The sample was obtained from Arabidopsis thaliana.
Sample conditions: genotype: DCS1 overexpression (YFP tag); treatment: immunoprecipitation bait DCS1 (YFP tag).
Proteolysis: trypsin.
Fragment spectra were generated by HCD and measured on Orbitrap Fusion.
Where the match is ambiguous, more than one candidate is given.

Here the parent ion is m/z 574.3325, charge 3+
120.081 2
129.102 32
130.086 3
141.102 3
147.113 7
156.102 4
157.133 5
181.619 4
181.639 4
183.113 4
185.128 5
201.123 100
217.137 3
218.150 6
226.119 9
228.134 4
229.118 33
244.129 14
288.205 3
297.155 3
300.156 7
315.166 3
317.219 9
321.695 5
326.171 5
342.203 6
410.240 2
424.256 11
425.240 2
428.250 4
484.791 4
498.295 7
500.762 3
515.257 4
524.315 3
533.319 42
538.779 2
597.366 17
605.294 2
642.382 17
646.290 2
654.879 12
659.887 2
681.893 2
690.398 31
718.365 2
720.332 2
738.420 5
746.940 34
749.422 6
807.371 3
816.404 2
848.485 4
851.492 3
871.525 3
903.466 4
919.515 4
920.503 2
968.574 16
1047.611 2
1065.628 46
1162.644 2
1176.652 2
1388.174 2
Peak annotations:
ion	m/z
y1	147.11
y2	218.15
y3	317.22
y6	642.38
y6 2+	321.70
y8	871.53
y9	968.57
y9 2+	484.79
y10	1065.63
y10 2+	533.32
y11 2+	597.37
y12 2+	654.88
y13 2+	690.40
y14 2+	746.94
y14 3+	498.30
b2	229.12
b3	342.20
b11	1176.65
y1-H2O	129.10
y1-NH3	130.09
y10-H2O	1047.61
y10-H2O 2+	524.32
y14-NH3 2+	738.42
a2	201.12
int. LA-CO	157.13
int. LA	185.13
int. DK	244.13
int. LAD	300.16
int. ADK	315.17
int. PLD	326.17
int. KPPT	424.26
int. PLDV	425.24
int. LADK	428.25
Best match: DILADKPPTKPLDVAK
Certainty: 99%
PTMs: none
Elemental formula: C78H133N19O24
Precursor neutral mass: 1719.976 Da
Termini: one end was not made by the enzyme
Residues the ladder does not order: D1-I2, T9-K10, L12-D13